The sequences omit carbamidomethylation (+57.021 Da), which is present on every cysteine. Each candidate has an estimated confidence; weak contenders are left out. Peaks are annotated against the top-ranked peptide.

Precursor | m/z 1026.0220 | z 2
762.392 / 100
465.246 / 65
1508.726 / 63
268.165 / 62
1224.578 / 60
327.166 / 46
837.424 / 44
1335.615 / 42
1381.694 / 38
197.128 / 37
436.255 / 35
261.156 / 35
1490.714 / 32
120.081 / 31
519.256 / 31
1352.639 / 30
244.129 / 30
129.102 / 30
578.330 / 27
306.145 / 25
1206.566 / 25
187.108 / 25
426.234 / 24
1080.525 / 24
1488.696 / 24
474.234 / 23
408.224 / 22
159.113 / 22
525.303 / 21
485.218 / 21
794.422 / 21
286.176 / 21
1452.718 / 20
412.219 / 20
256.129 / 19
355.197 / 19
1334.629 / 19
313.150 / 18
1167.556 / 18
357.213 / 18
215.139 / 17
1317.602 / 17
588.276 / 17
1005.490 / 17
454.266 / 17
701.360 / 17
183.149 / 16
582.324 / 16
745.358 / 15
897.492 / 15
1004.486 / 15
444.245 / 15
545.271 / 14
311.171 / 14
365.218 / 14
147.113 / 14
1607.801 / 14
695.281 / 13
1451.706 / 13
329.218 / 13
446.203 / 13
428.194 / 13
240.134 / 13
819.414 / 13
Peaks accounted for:
147.113	y1
261.156	y2
408.224	y3
465.246	y4
578.330	y5
837.424	y7
1080.525	y9
1167.556	y10
1224.578	y11
1352.639	y12
1451.706	y13
1508.726	y14
1607.801	y15
215.139	b2
286.176	b3
357.213	b4
444.245	b5
129.102	y1-H2O
244.129	y2-NH3
1206.566	y11-H2O
1334.629	y12-H2O
1335.615	y12-NH3
1490.714	y14-H2O
197.128	b2-H2O
268.165	b3-H2O
426.234	b5-H2O
525.303	b6-H2O
582.324	b7-H2O
329.218	a4
159.113	internal SV-CO
187.108	internal SV
120.081	imm. F
1452.718	y13 M+1
Likeliest peptide: LTAASVGVQGSGWGW[Oxidation]LGFNK, 0.75
Observed mass: 2050.029 Da

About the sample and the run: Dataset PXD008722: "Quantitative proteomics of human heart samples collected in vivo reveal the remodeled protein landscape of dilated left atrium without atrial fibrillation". Origin (species): Homo sapiens. The peptides result from digestion with trypsin. Note that the data were acquired on Q Exactive with HCD fragmentation.